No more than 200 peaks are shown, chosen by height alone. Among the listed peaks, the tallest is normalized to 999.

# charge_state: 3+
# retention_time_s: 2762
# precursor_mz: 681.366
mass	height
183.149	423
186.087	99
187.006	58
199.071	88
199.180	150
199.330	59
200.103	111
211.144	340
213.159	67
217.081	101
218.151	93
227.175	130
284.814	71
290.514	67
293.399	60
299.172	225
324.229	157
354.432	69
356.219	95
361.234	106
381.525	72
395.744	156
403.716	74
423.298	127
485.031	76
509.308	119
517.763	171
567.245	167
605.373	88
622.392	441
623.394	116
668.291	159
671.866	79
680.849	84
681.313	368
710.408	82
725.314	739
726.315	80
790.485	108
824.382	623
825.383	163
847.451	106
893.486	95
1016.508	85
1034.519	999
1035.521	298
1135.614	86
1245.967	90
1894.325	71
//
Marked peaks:
218.151  y2
567.245  y5
668.291  y6
725.314  y7
824.382  y8
1034.519  y10
517.763  y10(2+)
200.103  b2
299.172  b3
509.308  b5
622.392  b6
1016.508  y10-H2O
790.485  b8-H2O
183.149  int PL-CO
199.071  int SE-H2O
199.180  int LL-CO
211.144  int PL
213.159  int LV
217.081  int SE
227.175  int LL
324.229  int PLL
423.298  int VPLL
623.394  b6+i
726.315  y7+i
825.383  y8+i
1035.521  y10+i
Leading candidate: QAVPLLVSEAPIVGTGM[Dioxidation]EAK
Confidence in the match: 85%
Modified residues: dioxidation on M17
Monoisotopic mass: 2041.0765 Da
Bonds covered: 10 of 19
Source protein: DNA-directed RNA polymerase subunit beta (rpoB, Q8KG15)
Protein positions: 676-695
Protein's organism: Chlorobaculum tepidum
Observed mass: 2041.076 Da
Order taken from the database: Q1-A2, P4-L5, V7-A10, P11-I12, G16-E18, A19-K20

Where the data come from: Organism(s): Chlorobaculum tepidum TLS. Sample conditions: material: extracellular sulfur globules; time: 20 hours post incubation. Peptides were produced with trypsin as the protease. Peptides were fragmented with HCD.